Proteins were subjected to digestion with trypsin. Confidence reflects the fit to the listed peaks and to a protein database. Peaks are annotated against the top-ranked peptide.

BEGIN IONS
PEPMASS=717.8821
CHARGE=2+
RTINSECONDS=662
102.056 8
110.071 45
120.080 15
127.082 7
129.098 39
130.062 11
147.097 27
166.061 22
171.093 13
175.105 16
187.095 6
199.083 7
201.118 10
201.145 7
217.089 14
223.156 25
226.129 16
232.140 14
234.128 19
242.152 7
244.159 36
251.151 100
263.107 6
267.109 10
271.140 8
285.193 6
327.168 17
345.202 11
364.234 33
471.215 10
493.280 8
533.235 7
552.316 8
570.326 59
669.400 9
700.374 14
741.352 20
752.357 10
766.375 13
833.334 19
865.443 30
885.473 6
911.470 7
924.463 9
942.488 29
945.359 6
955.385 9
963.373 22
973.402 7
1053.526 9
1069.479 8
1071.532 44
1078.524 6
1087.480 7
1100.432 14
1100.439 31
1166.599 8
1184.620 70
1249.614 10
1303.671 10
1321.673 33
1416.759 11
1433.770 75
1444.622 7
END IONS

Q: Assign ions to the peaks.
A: {"570.326": "y5", "669.400": "y6 +V", "885.473": "y8 +SE", "942.488": "y9 +G", "1071.532": "y10 +E", "1184.620": "y11 +L", "1321.673": "y12 +H", "251.151": "b2 +LH", "364.234": "b3 +L", "493.280": "b4 +E", "766.375": "b7 +GSE", "865.443": "b8 +V", "552.316": "y5-H2O", "1053.526": "y10-H2O", "1166.599": "y11-H2O", "1303.671": "y12-H2O", "223.156": "a2", "327.168": "int. PQT", "102.056": "imm E", "110.071": "imm H"}

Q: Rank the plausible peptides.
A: LHLEGSEVPQTPK, probability 99%